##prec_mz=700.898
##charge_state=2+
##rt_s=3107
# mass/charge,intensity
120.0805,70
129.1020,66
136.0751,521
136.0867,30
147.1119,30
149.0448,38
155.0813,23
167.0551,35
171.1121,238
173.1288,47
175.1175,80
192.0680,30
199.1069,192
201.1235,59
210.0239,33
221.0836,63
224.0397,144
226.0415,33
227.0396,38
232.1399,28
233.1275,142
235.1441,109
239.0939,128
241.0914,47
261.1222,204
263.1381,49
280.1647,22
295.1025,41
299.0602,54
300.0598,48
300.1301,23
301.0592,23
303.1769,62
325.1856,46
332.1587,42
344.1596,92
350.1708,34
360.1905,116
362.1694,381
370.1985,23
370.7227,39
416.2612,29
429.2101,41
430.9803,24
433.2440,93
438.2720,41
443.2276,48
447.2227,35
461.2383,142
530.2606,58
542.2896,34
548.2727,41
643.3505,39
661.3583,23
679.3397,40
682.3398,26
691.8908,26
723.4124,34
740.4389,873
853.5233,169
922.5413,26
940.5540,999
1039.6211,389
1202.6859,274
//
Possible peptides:
1) TPYVSLPNLLAGR (prob. 0.99)
Modified residues: none; Elemental formula: C64H105N17O18; Share of listed intensity explained: 82%; Backbone bonds with an ion: 9 of 12; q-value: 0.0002; Neutral mass: 1399.781 Da
Interpreted peaks: 136.0751 is imm. Y, 171.1121 is a2, 173.1288 is internal SL-CO, 175.1175 is y1, 199.1069 is b2, 201.1235 is internal SL, 232.1399 is y2, 233.1275 is internal PY-CO, 235.1441 is internal YV-CO, 261.1222 is internal PY, 263.1381 is internal YV, 303.1769 is y3, 325.1856 is internal LPN, 332.1587 is internal YVS-H2O, 344.1596 is b3-H2O, 350.1708 is internal YVS, 360.1905 is internal PYV, 362.1694 is b3, 370.7227 is y7++, 416.2612 is y4, 433.2440 is a4, 438.2720 is internal LPNL, 443.2276 is b4-H2O, 447.2227 is internal PYVS, 461.2383 is b4, 530.2606 is b5-H2O, 548.2727 is b5, 661.3583 is b6, 691.8908 is precursor-H2O++, 723.4124 is y7-NH3, 740.4389 is y7, 853.5233 is y8, 922.5413 is y9-H2O, 940.5540 is y9, 1039.6211 is y10, 1202.6859 is y11

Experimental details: The protease used was trypsin. Acquisition instrument: Q Exactive HF.